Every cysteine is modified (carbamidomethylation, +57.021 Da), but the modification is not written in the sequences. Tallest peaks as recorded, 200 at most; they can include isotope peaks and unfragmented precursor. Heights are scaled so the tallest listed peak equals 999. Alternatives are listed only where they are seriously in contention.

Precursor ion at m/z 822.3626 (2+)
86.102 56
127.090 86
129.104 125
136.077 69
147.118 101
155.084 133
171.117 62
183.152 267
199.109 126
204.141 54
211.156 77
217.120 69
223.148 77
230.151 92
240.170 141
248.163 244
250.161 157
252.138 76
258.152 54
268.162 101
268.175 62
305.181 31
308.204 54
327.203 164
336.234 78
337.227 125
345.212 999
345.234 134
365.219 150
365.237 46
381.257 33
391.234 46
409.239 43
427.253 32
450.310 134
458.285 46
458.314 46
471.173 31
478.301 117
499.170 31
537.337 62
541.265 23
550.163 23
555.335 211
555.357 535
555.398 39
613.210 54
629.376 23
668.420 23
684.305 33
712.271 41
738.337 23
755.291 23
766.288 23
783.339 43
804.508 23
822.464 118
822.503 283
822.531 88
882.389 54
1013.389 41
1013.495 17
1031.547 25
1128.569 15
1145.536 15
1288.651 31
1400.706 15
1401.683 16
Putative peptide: GSGCHNVAVMYYTGK
Reliability: 0.90
Mods: only the fixed ones | Formula: C70H106N20O22S2 | Calculated monoisotopic mass: 1642.7232 Da | Precursor error: -7.6 ppm | Bond coverage: 5 of 14 | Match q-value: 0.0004 | From protein: Putative beta-lactamase HcpD (hcpD, O24968) | Residues whose order the peaks leave open: G1-H5, A8-V9, M10-Y12, T13-K15
Fragment ions: 305.181: y3 +TGK; 499.170: b5; 613.210: b6 +N; 712.271: b7 +V; 882.389: b9 +AV; 1013.495: y9-H2O; 766.288: b8-NH3; 471.173: a5; 136.077: imm(Y)

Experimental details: Conditions of this sample: organism: Helicobacter pylori. The sample was digested using trypsin.